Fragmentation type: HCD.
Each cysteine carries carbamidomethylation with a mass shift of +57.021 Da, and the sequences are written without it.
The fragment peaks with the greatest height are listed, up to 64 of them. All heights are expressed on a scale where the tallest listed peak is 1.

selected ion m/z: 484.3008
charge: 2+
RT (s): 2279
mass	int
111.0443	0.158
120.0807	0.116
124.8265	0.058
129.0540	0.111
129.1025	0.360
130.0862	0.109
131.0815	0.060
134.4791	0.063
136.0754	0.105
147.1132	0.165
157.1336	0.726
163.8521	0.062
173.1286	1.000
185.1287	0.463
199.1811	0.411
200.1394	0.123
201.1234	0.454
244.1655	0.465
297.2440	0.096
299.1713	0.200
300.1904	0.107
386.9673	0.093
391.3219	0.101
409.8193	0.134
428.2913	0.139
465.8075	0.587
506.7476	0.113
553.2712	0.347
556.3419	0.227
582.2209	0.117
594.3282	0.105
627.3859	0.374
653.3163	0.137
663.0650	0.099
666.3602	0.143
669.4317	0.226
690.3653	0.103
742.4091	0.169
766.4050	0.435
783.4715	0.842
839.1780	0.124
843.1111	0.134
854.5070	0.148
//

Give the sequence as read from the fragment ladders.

The precursor has m/z 484.3008 and charge 2+, which gives a neutral mass of 966.587 Da.

y fragments, read from the C-terminus, starting with one water and one proton (19.018):
y1 147.1132: +128.0954 = K
y2 244.1655: +97.0523 = P
y4 428.2913: +184.1258 = maybe A + L/I; order not shown
y5 556.3419: +128.0506 = Q
y6 669.4317: +113.0898 = L/I
y7 783.4715: +114.0398 = N
y8 854.5070: +71.0355 = A
From the final y ion to the full peptide (MH+): 113.09 = L/I

b series | from N-terminus | start H+ (1.007):
b2 185.1287: +184.1214 = maybe A + L/I; order not shown
b3 299.1713: +114.0426 = N

Combined: LANLQ[184.1258 Da]PK. These steps give only the mass of each gap. Mass does not tell L from I, so L stands for either.

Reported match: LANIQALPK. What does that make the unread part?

AL weighs 184.121, for the gap of 184.1258.
The peptide's calculated mass is 966.586 Da.

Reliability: secure
Assignments: y7 (783.4715) | a2 (157.1336) | y2 (244.1655) | b2 (185.1287) | y1-H2O (129.1025) | y5 (556.3419) | y6 (669.4317) | b3 (299.1713) | y1 (147.1132) | y8 (854.5070) | y4 (428.2913) | y1-NH3 (130.0862) | b6-NH3 (594.3282)